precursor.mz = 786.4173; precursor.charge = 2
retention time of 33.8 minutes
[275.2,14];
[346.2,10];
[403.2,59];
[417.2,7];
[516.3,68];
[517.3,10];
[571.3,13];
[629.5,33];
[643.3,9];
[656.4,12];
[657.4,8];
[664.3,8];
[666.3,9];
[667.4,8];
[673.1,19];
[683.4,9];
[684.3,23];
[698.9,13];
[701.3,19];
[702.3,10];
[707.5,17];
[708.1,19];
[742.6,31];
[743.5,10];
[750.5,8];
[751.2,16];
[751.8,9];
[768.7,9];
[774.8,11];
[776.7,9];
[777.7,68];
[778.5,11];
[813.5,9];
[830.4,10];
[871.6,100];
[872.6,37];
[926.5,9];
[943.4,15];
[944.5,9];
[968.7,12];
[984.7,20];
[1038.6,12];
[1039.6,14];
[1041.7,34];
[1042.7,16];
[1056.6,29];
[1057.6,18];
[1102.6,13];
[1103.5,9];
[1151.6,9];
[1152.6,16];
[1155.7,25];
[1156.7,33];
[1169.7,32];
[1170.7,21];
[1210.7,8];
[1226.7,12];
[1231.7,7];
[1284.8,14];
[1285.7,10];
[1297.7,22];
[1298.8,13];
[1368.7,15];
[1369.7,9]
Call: SAEENGIELIIGAAGK 0.99
Calculated monoisotopic mass: 1570.8203 Da; Intensity explained: 76%; Bonds covered: 13 of 15; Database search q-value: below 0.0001; Protein: N5-carboxyaminoimidazole ribonucleotide mutase (purE, A0A0U3EGU2); Location: 51-66; Observed mass: 1570.820 Da; Order not fixed by the main ion series: S1-A2, G15-K16
Assignments: 871.6 -> y9, 516.3 -> y6, 777.7 -> precursor-H2O^2, 403.2 -> y5, 872.6 -> y9 M+1, 1041.7 -> y11, 629.5 -> y7, 1169.7 -> b11, 742.6 -> y8, 1056.6 -> b10, 1155.7 -> y12, 684.3 -> b7-NH3, 1297.7 -> b13, 1170.7 -> b11 M+1, 984.7 -> y10, 701.3 -> b7, 1057.6 -> b10 M+1, 707.5 -> y14^2, 1042.7 -> y11 M+1, 1152.6 -> b11-NH3, 943.4 -> b9, 1368.7 -> b14, 1284.8 -> y13, 275.2 -> y3, 571.3 -> b6-NH3, 1298.8 -> b13 M+1, 1226.7 -> b12, 1038.6 -> b10-H2O, 830.4 -> b8, 517.3 -> y6 M+1, 346.2 -> y4, 702.3 -> b7 M+1, 1285.7 -> y13 M+1, 743.5 -> y8 M+1, 926.5 -> b9-NH3, 1369.7 -> b14 M+1, 683.4 -> b7-H2O, 1151.6 -> b11-H2O, 944.5 -> b9 M+1, 417.2 -> b4

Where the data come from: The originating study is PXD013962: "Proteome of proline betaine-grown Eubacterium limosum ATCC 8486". The analysed material came from Eubacterium limosum. Experimental condition: strain: ATCC 8486; material: cells; medium: defined medium with 50 mM proline betaine; treatment: growth substrate proline betaine. Digestion protease: trypsin. Mass spectrometer: Orbitrap Fusion. MS2 resolution: low (0.5 m/z tolerance).